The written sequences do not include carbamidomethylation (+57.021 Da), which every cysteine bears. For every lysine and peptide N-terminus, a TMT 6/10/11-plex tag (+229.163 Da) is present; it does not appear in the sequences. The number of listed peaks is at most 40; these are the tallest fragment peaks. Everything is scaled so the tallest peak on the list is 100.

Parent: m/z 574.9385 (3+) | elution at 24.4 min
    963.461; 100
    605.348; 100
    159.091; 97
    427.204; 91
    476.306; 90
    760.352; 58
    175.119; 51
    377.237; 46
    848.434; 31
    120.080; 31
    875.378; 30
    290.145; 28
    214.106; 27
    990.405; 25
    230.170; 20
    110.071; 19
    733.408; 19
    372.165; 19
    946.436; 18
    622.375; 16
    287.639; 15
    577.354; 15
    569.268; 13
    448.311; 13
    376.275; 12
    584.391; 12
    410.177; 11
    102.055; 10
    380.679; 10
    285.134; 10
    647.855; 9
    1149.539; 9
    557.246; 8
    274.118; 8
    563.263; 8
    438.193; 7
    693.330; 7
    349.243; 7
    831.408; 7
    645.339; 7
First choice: FVEQDDWFHDR
Estimated confidence: secure, 99%
Mods: only the fixed ones | Elemental formula: C76[13C]4H108N19[15N]O23 | Calculated mass: 1721.8001 Da | Precursor mass error: -3.7 ppm | Matched intensity: 93% | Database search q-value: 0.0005 | Source protein: Putative vacuolar protein sorting-associated protein (CTHT_0068290, G0SH11) | Residues: 333-343 | Protein's organism: Chaetomium thermophilum | Order taken from the database: none
Labelled peaks:
ion	m/z
y1+	175.119
y2+	290.145
y3+	427.204
y3++	214.106
y4++	287.639
y5+	760.352
y5++	380.679
y6+	875.378
y6++	438.193
y7+	990.405
b1+	377.237
b2+	476.306
b3+	605.348
b4+	733.408
b5+	848.434
b6+	963.461
b7+	1149.539
y3-NH3+	410.177
y4-NH3+	557.246
y5-NH3++	372.165
b5-NH3+	831.408
b6-NH3+	946.436
a1+	349.243
a2+	448.311
a3+	577.354
precursor-NH3+++	569.268
internal FH	285.134
imm(E)	102.055
imm(H)	110.071
imm(F)	120.080
imm(W)	159.091
tag ion	230.170

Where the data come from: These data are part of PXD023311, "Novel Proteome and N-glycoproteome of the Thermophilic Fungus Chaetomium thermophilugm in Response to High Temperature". Sample origin: Thermochaetoides thermophila. Conditions of this sample: strain: CGMCC 3.17990; material: mycelium; medium: CCM medium; time: 3 days growth; temperature: 30, 50 and 55 °C mixed in one TMT set; fraction: 5. Protein digestion was performed with trypsin. Fragment spectra were generated by HCD and measured on Q Exactive Plus.